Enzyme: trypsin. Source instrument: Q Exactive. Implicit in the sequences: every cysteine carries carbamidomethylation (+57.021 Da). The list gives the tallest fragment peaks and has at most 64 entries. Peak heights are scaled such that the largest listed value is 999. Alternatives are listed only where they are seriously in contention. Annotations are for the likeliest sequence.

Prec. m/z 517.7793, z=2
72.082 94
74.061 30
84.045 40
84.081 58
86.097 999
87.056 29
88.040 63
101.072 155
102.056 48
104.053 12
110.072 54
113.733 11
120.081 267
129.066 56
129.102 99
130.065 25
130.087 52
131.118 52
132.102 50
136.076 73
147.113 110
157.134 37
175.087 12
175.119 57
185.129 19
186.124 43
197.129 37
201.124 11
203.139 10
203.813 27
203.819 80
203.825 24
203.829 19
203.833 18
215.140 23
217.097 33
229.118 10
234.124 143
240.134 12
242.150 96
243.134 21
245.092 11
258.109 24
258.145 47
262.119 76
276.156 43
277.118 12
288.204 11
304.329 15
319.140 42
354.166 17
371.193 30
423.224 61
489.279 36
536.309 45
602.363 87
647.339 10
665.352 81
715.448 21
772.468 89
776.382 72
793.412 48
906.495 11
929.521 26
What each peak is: 147.113 y1+ +K | 276.156 y2+ +E | 423.224 y3+ +F | 536.309 y4+ +L | 665.352 y5+ +E | 793.412 y6+ +Q | 906.495 y7+ +L | 129.066 b2+ +GA | 242.150 b3+ +L | 129.102 y1-H2O+ | 130.087 y1-NH3+ | 258.145 y2-H2O+ | 647.339 y5-H2O+ | 776.382 y6-NH3+ | 101.072 a2+ | 157.134 int. AL-CO | 185.129 int. AL | 215.140 int. EL-CO | 243.134 int. EL | 258.109 int. QE | 277.118 int. FE | 371.193 int. LQE | 84.045 E-H2O immonium | 84.081 K-NH3 immonium | 86.097 L/I immonium | 102.056 E immonium | 120.081 F immonium
Leading candidate: GALQELFEK
Confidence in the match: confident, 99%
Competing matches: none
Chemical formula: C47H75N11O15
Error: -0.4 ppm
Matched intensity: 64%
Backbone bonds with an ion: 7 of 8
Neutral mass: 1033.544 Da